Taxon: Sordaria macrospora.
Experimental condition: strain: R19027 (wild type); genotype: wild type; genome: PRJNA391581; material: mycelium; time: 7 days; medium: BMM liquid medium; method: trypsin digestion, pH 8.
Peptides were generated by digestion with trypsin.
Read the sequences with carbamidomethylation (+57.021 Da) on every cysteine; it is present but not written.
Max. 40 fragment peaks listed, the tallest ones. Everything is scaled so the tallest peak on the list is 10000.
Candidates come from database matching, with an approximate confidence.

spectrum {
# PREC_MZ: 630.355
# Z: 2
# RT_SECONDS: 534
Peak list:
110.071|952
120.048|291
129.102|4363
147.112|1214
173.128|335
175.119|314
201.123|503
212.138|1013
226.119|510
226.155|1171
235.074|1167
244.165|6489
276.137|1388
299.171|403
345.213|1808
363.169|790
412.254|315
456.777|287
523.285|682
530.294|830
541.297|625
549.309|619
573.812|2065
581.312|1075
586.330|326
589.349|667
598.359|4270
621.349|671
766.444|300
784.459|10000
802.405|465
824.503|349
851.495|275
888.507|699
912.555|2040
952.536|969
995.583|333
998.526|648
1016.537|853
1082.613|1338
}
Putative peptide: ISM(ox)KPQTITPK
Posterior probability: 0.99
Lower-ranked matches: n/a
Theoretical neutral mass: 1258.6955 Da | Explained intensity: 84% | Bonds covered: 8 of 10 | Protein: ABC transporter domain-containing protein (SMACR_02792, A0A8S8ZVH1) | Taxon: Sordaria macrospora | Neutral mass: 1258.695 Da
Peaks accounted for: 129.102: y1-18 | 147.112: y1 | 173.128: a2 | 201.123: b2 | 226.119: int. PQ | 226.155: y2-18 | 235.074: int. SM(ox) | 244.165: y2 | 276.137: int. M(ox)K | 345.213: y3 | 363.169: int. SM(ox)K | 412.254: b4-64 | 456.777: y8^2 | 530.294: y9^2 | 541.297: int. PQTIT | 573.812: y10^2 | 598.359: precursor-64^2 | 621.349: precursor-18^2 | 766.444: y7-18 | 784.459: y7 | 802.405: b7 | 851.495: b8-64 | 912.555: y8 | 995.583: y9-64 | 998.526: b9-18 | 1016.537: b9 | 1082.613: y10-64